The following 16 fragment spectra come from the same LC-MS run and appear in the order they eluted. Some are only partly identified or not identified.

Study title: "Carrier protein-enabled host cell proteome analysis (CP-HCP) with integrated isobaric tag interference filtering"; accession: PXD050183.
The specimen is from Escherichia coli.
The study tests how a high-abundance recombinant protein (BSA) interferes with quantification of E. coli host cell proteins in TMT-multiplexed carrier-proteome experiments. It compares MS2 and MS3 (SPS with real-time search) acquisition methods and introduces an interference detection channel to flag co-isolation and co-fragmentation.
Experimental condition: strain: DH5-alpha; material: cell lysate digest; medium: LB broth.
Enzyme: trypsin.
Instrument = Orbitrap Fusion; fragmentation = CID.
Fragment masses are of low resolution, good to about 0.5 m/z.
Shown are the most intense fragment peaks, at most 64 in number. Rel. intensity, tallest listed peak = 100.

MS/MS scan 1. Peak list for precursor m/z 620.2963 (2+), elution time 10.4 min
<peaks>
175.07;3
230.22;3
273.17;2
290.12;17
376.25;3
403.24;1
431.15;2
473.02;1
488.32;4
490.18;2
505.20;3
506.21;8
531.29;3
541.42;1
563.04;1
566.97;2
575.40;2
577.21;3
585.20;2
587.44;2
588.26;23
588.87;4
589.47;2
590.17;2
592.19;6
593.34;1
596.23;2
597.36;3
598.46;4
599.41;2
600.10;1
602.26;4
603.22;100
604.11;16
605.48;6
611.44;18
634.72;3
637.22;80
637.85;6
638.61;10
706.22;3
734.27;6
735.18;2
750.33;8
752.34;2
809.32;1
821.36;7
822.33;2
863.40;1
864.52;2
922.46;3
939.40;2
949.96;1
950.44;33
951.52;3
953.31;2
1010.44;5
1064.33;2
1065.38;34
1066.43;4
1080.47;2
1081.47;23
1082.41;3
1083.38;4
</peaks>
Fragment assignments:
m/z 175.07: y1
m/z 290.12: y2
m/z 490.18: y4
m/z 637.22: y5
m/z 953.31: y9
m/z 431.15: b3
m/z 488.32: b4
m/z 603.22: b5
m/z 750.33: b6
m/z 821.36: b7
m/z 950.44: b8
m/z 1065.38: b9
m/z 734.27: y6-H2O
m/z 922.46: a8
m/z 611.44: prec-H2O²⁺
m/z 604.11: b5 isotope
m/z 822.33: b7 isotope
m/z 951.52: b8 isotope
m/z 1066.43: b9 isotope
Candidate: [+229.1629]-GGSGN[+0.9840]FAEDR [0.99]
Elemental formula: C48[13C]4H79N14[15N]O20

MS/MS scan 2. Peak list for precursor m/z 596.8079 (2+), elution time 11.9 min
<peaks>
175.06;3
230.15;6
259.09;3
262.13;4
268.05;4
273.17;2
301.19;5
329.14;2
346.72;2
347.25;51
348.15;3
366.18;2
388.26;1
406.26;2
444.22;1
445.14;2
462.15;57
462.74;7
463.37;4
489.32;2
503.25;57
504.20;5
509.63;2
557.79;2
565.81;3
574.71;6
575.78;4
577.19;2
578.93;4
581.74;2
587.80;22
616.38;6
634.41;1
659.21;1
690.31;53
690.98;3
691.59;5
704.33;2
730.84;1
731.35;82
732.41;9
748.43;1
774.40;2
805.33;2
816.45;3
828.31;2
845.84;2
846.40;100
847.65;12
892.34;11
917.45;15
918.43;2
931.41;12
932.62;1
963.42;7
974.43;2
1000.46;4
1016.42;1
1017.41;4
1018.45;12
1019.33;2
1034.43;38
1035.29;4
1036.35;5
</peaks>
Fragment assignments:
m/z 175.06: y1
m/z 347.25: y3
m/z 462.15: y4
m/z 690.31: y6
m/z 805.33: y7
m/z 892.34: y8
m/z 301.19: b1
m/z 388.26: b2
m/z 503.25: b3
m/z 616.38: b4
m/z 731.35: b5
m/z 846.40: b6
m/z 917.45: b7
m/z 1018.45: b8
m/z 259.09: y2-NH3
m/z 444.22: y4-H2O
m/z 445.14: y4-NH3
m/z 828.31: b6-H2O
m/z 1000.46: b8-H2O
m/z 273.17: a1
m/z 587.80: prec-H2O²⁺
m/z 504.20: b3 isotope
m/z 732.41: b5 isotope
m/z 918.43: b7 isotope
m/z 1019.33: b8 isotope
Candidate: [+229.1629]-ASDLDDATR [0.99]
Elemental formula: C45[13C]4H82N13[15N]O20 | Protein's organism: Escherichia coli

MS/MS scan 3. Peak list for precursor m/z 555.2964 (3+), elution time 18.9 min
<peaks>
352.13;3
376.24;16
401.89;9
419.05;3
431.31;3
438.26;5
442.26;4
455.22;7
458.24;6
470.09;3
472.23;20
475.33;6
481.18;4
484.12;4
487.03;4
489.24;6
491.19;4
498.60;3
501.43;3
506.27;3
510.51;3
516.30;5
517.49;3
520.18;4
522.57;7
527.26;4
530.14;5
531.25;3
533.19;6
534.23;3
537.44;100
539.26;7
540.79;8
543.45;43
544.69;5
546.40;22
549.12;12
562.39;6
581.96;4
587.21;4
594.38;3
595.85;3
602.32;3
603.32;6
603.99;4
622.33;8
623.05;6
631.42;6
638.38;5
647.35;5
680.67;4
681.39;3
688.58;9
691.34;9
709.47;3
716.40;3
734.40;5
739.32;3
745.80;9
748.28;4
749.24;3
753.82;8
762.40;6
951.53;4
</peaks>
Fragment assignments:
m/z 516.30: y4
m/z 688.58: y6
m/z 401.89: y7²⁺
m/z 691.34: b4
m/z 748.28: b5
m/z 622.33: b10-H2O²⁺
m/z 549.12: prec-H2O³⁺
Candidate: [+229.1629]-MC[+57.0215]VAGLNTANVQR picked at isotope +1 [0.70]

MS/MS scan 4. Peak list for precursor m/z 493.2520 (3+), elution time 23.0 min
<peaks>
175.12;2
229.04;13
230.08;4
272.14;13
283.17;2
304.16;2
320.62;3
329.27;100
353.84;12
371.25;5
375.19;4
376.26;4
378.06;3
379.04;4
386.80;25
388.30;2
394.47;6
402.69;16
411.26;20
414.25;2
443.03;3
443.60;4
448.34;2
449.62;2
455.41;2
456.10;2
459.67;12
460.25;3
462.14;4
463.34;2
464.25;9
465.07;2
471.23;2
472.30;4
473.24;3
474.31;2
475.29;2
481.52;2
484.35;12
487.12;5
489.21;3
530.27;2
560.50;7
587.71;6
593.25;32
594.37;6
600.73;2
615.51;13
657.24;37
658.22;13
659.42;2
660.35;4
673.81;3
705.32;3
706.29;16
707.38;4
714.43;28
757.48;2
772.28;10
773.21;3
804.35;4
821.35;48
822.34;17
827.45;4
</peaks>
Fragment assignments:
m/z 175.12: y1
m/z 304.16: y2
m/z 375.19: y3
m/z 489.21: y4
m/z 657.24: y6
m/z 329.27: y6²⁺
m/z 772.28: y7
m/z 386.80: y7²⁺
m/z 462.14: b2
m/z 593.25: b3
m/z 706.29: b4
m/z 353.84: b4²⁺
m/z 821.35: b5
m/z 411.26: b5²⁺
m/z 459.67: b6²⁺
m/z 587.71: b9²⁺
m/z 402.69: b5-H2O²⁺ or b5-NH3²⁺
m/z 594.37: b3 isotope
m/z 658.22: y6 isotope
m/z 707.38: b4 isotope
m/z 773.21: y7 isotope
m/z 822.34: b5 isotope
Candidate: [+229.1629]-MTMLDPANAER [0.99]
Elemental formula: C58[13C]4H105N16[15N]O20S2 | Protein's organism: Escherichia coli

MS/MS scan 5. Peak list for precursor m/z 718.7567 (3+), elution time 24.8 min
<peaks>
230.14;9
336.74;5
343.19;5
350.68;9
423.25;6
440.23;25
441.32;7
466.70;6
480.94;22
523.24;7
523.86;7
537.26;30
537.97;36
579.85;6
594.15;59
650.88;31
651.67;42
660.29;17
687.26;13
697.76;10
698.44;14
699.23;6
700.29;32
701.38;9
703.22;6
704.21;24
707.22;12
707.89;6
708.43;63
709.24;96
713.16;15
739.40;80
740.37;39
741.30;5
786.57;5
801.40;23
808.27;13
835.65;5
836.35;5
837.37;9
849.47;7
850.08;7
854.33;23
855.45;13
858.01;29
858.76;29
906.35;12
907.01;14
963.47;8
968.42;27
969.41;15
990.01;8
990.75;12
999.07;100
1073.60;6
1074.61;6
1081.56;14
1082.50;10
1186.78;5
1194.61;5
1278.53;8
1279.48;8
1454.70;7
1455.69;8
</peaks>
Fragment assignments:
m/z 440.23: y4
m/z 739.40: y7
m/z 854.33: y8
m/z 968.42: y9
m/z 1081.56: y10
m/z 1194.61: y11
m/z 1454.70: y13
m/z 350.68: b2²⁺
m/z 480.94: b4²⁺
m/z 1073.60: b5
m/z 1186.78: b6
m/z 594.15: b6²⁺
m/z 650.88: b7²⁺
m/z 708.43: b8²⁺
m/z 801.40: b10²⁺
m/z 858.01: b11²⁺
m/z 990.75: b14²⁺
m/z 423.25: y4-NH3
m/z 837.37: y8-NH3
m/z 537.26: b5²⁺ or y5-NH3
m/z 906.35: y14²⁺ or b12²⁺
m/z 441.32: y4 isotope
m/z 740.37: y7 isotope
m/z 855.45: y8 isotope
m/z 969.41: y9 isotope
m/z 1082.50: y10 isotope
Candidate: [+229.1629]-IK[+229.1629]PYLLNN[+0.9840]GQNPPAR [0.95]
Elemental formula: C92[13C]8H162N24[15N]2O26 | Protein's organism: Escherichia coli

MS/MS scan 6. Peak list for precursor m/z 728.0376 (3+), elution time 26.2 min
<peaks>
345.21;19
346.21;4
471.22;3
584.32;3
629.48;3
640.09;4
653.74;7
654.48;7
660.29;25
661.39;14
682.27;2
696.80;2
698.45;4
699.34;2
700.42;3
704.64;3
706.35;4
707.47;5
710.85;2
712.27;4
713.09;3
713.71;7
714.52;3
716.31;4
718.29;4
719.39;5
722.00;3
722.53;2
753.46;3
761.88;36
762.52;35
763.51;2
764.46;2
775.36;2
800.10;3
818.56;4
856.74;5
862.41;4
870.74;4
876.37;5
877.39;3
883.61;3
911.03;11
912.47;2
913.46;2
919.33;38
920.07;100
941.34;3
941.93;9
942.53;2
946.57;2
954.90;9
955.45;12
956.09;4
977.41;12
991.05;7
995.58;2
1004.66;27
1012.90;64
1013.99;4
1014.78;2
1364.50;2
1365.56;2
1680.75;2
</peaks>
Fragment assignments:
m/z 345.21: y3
m/z 660.29: y6
m/z 775.36: y7
m/z 876.37: y8
m/z 800.10: y17²⁺
m/z 941.93: y20²⁺
m/z 471.22: b3
m/z 584.32: b4
m/z 698.45: b5
m/z 653.74: b13²⁺
m/z 761.88: b15²⁺
m/z 818.56: b16²⁺
m/z 919.33: b18²⁺
m/z 955.45: b19²⁺
m/z 1004.66: b20²⁺
m/z 995.58: b20-H2O²⁺
m/z 877.39: y8 isotope
Candidate: [+229.1629]-AGLINSGGAAGGETDLSDAVR, carrying a sodium ion in place of a proton (+21.982 Da) at an undetermined site [0.40]

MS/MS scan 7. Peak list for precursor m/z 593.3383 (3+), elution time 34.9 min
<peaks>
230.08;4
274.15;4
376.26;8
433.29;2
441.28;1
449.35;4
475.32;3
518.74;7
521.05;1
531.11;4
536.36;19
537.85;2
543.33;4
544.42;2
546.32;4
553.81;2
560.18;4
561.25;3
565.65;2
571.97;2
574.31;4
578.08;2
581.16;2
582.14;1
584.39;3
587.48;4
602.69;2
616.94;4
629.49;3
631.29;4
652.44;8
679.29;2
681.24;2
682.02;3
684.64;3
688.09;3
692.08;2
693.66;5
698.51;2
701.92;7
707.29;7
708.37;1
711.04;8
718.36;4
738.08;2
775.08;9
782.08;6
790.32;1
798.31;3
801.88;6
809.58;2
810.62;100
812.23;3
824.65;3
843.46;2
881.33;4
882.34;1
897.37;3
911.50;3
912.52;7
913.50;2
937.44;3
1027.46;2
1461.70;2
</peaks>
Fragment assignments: none
Candidate: no peptide assigned

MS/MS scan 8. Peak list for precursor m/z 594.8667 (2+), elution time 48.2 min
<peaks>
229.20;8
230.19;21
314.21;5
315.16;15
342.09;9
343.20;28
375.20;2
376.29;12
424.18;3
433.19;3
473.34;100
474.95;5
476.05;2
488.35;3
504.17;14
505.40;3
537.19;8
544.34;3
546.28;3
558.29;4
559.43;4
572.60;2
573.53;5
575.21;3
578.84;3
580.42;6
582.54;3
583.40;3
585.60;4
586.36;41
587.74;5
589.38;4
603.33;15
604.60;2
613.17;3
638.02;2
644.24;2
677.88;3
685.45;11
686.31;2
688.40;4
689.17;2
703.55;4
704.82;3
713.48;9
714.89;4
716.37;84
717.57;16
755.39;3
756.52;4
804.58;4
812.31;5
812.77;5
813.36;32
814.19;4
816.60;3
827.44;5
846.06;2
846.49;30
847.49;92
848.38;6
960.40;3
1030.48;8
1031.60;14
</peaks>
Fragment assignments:
m/z 376.29: y1
m/z 473.34: y2
m/z 685.45: y4
m/z 343.20: y4²⁺
m/z 756.52: y5
m/z 827.44: y6
m/z 537.19: y8²⁺
m/z 433.19: b4
m/z 504.17: b5
m/z 603.33: b6
m/z 716.37: b7
m/z 813.36: b8
m/z 688.40: a7
m/z 686.31: y4 isotope
m/z 717.57: b7 isotope
m/z 814.19: b8 isotope
Candidate: DFVAAVLPK[+229.1629] [0.99]
Elemental formula: C54[13C]4H94N11[15N]O14 | Protein's organism: Escherichia coli

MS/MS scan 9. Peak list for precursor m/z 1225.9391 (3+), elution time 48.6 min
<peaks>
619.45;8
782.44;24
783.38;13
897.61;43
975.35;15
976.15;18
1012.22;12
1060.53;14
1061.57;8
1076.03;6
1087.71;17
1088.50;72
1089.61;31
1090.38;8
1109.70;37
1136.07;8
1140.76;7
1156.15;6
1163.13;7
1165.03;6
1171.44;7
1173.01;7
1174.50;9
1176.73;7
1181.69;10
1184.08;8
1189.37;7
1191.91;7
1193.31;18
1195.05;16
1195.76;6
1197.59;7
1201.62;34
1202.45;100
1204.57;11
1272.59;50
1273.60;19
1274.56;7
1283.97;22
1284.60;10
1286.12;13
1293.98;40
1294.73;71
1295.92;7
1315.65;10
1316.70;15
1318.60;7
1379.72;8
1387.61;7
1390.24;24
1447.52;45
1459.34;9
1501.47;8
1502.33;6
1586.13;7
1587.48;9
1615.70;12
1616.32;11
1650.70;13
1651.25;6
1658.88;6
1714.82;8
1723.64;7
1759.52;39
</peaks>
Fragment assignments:
m/z 619.45: y3
m/z 782.44: y4
m/z 897.61: y5
m/z 1109.70: y7
m/z 1272.59: y8
m/z 1387.61: y9
m/z 1012.22: y12²⁺
m/z 1197.59: y15²⁺
m/z 1294.73: y17²⁺
m/z 1379.72: y19²⁺
m/z 1615.70: y23²⁺
m/z 975.35: b7
m/z 1088.50: b8
m/z 1087.71: b15²⁺
m/z 1202.45: b17²⁺
m/z 1283.97: b18²⁺
m/z 1390.24: b20²⁺
m/z 1447.52: b21²⁺
m/z 1586.13: b23²⁺
m/z 1650.70: b24²⁺
m/z 1136.07: b16-H2O²⁺
m/z 1060.53: a8
m/z 783.38: y4 isotope
m/z 1089.61: b8 isotope
m/z 1273.60: y8 isotope
Candidate: [+229.1629]-DTPQSC[+57.0215]GLPPIEEYK[+229.1629]N[+0.9840]DYPDDYNEK[+229.1629] [0.70]

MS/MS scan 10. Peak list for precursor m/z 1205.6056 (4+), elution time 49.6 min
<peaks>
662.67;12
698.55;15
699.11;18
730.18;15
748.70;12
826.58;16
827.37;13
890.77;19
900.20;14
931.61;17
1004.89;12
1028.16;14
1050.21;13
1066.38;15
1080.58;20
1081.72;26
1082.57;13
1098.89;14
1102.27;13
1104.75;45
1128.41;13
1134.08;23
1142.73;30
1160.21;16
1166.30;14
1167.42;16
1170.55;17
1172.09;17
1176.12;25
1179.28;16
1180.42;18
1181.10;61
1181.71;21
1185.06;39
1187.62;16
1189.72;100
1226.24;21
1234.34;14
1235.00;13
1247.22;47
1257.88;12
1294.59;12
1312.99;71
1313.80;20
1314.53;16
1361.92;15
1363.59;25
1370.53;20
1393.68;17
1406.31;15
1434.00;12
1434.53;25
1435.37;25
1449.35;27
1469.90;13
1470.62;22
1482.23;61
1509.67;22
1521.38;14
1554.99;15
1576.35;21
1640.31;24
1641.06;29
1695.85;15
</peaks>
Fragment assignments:
m/z 1080.58: y7
m/z 1294.59: y9
m/z 1393.68: y10
m/z 1312.99: y20²⁺
m/z 1370.53: y21²⁺
m/z 1434.53: y23²⁺
m/z 1469.90: y24²⁺
m/z 931.61: b6
m/z 1187.62: b8
m/z 698.55: b10²⁺
m/z 826.58: b12²⁺
m/z 890.77: b13²⁺
m/z 1247.22: b31³⁺
m/z 1170.55: b8-NH3
Candidate: [+229.1629]-LM[+15.9949]EIAQQQHAQQQTAGADASANNAK[+229.1629]DDDVVDAEFEEVK[+229.1629] picked at isotope +1 [0.60]; [+229.1629]-LM[+15.9949]EIAQQQHAQQQTAGADASANN[+0.9840]AK[+229.1629]DDDVVDAEFEEVK[+229.1629] [0.10]; [+229.1629]-LM[+15.9949]EIAQQQHAQQQTAGADASAN[+0.9840]NAK[+229.1629]DDDVVDAEFEEVK[+229.1629] [0.10]

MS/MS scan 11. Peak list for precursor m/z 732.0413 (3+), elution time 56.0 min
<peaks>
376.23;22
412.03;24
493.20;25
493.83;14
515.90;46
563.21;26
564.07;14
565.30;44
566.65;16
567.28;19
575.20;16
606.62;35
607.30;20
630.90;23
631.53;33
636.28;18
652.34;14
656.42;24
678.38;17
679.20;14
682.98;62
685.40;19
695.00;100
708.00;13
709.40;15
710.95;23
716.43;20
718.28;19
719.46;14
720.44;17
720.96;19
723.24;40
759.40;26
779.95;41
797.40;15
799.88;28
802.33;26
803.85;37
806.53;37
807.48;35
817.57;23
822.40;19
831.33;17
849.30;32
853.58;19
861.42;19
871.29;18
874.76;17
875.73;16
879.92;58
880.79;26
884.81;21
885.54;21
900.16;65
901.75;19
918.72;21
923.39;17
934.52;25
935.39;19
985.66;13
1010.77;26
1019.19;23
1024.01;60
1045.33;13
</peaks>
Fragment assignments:
m/z 563.21: y5
m/z 678.38: y6
m/z 806.53: y8
m/z 934.52: y9
m/z 779.95: y13²⁺
m/z 565.30: b3
m/z 636.28: b4
m/z 822.40: b5
m/z 412.03: b5²⁺
m/z 985.66: b6
m/z 630.90: b8²⁺
m/z 695.00: b9²⁺
m/z 901.75: b14²⁺
m/z 1010.77: b16²⁺
m/z 376.23: y3-NH3
Candidate: [+229.1629]-TPHAWYFQQAGN[+0.9840]GIFAR [0.95]
Elemental formula: C100[13C]4H145N26[15N]O26 | Protein's organism: Escherichia coli

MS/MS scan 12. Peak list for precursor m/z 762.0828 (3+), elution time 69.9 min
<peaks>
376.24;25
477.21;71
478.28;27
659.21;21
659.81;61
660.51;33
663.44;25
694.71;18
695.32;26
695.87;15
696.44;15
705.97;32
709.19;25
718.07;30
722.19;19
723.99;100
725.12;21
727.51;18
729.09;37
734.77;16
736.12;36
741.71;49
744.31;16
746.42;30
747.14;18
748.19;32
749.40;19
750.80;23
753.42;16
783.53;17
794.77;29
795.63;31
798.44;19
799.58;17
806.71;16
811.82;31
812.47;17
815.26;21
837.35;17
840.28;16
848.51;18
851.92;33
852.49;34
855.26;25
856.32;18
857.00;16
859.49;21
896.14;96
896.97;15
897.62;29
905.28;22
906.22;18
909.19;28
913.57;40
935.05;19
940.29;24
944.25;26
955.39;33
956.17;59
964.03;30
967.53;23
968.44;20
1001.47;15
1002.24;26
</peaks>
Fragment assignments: none
Candidate: unassigned

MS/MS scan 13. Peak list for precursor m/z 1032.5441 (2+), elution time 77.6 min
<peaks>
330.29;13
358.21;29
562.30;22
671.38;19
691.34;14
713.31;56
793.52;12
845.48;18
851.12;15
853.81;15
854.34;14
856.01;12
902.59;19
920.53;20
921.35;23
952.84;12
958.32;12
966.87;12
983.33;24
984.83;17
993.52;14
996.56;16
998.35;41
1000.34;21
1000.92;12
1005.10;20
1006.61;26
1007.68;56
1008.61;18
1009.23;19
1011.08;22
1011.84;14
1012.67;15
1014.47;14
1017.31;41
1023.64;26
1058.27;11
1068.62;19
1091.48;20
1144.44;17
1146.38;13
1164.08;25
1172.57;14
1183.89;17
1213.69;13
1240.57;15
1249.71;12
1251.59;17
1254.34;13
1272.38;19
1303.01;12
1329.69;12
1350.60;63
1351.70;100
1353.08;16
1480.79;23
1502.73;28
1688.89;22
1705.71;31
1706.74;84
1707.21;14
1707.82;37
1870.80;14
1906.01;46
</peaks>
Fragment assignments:
m/z 562.30: y2
m/z 691.34: y3
m/z 921.35: y5
m/z 1068.62: y6
m/z 1351.70: y8
m/z 1480.79: y9
m/z 1706.74: y11
m/z 853.81: y11²⁺
m/z 358.21: b1
m/z 713.31: b4
m/z 996.56: b6
m/z 1502.73: b10
m/z 793.52: b5-NH3
m/z 330.29: a1
m/z 1688.89: b11 or y11-H2O
m/z 1023.64: prec-H2O²⁺
Candidate: [+229.1629]-QPEEPWFQ[+0.9840]TEWK[+229.1629] [0.40]

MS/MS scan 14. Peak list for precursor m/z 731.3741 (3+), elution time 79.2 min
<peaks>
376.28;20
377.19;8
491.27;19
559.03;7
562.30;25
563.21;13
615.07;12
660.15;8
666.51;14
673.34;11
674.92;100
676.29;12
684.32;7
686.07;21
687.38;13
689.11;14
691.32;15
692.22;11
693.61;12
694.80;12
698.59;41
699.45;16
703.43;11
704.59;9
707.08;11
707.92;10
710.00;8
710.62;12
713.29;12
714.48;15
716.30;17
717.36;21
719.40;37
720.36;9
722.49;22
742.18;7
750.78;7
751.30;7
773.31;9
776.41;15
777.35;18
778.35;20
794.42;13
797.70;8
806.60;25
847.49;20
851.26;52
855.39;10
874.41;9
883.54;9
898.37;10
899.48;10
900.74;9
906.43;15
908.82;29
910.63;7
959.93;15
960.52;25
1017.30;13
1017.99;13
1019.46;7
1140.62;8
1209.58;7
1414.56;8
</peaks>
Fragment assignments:
m/z 376.28: y1
m/z 491.27: y2
m/z 562.30: y3
m/z 691.32: y4
m/z 778.35: y5
m/z 676.29: b4
m/z 1140.62: b8
m/z 750.78: b11²⁺
m/z 851.26: b13²⁺
m/z 673.34: y4-H2O
m/z 1209.58: b9-H2O
m/z 698.59: b10-H2O²⁺
m/z 899.48: b14-H2O²⁺
Candidate: [+229.1629]-YLGIGDYESWSEADK[+229.1629] picked at isotope +1 [0.90]
Elemental formula: C94[13C]8H149N19[15N]2O32 | Protein's organism: Escherichia coli

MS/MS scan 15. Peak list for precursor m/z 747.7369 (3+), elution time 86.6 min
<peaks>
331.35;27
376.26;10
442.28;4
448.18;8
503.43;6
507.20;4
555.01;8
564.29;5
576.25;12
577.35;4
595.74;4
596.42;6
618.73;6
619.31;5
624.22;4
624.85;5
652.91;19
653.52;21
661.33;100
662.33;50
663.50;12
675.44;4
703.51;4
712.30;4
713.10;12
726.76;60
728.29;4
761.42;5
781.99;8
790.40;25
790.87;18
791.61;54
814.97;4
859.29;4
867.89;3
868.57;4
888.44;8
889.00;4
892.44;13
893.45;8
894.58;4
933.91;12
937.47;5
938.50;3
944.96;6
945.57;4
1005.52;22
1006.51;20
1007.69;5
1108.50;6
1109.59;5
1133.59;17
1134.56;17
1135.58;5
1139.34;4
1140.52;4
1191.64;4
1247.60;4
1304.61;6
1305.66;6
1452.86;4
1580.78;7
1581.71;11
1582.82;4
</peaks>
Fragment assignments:
m/z 376.26: y1
m/z 507.20: y2
m/z 564.29: y3
m/z 661.33: y4
m/z 331.35: y4²⁺
m/z 790.40: y5
m/z 937.47: y6
m/z 1108.50: y9
m/z 555.01: y9²⁺
m/z 618.73: y10²⁺
m/z 675.44: y11²⁺
m/z 442.28: b2
m/z 761.42: b5
m/z 892.44: b6
m/z 1005.52: b7
m/z 1133.59: b8
m/z 595.74: b9²⁺
m/z 1247.60: b10
m/z 624.22: b10²⁺
m/z 1304.61: b11
m/z 652.91: b11²⁺
m/z 726.76: b12²⁺
m/z 1580.78: b13
m/z 790.87: b13²⁺
m/z 867.89: b15²⁺
m/z 933.91: b16²⁺
m/z 781.99: b13-H2O²⁺
m/z 662.33: y4 isotope
m/z 893.45: b6 isotope
m/z 938.50: y6 isotope
m/z 1109.59: y9 isotope
m/z 1305.66: b11 isotope
Candidate: [+229.1629]-VIN[+0.9840]GFMIQGGGFEPGMK[+229.1629] [0.90]
Elemental formula: C96[13C]8H163N21[15N]2O27S2 | Protein's organism: Escherichia coli

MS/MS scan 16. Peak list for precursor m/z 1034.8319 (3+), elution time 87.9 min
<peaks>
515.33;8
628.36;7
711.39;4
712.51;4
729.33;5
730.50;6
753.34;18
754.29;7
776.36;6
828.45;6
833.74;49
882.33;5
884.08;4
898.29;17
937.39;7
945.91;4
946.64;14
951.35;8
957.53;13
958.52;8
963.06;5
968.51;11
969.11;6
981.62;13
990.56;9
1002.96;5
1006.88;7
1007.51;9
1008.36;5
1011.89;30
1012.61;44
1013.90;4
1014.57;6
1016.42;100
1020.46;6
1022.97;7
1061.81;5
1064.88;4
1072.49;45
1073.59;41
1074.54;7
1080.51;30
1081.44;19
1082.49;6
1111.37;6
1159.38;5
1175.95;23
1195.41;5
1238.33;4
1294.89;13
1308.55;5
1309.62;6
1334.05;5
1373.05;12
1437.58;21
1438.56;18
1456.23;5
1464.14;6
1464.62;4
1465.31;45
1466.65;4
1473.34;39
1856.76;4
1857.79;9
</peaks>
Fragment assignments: none
Candidate: none found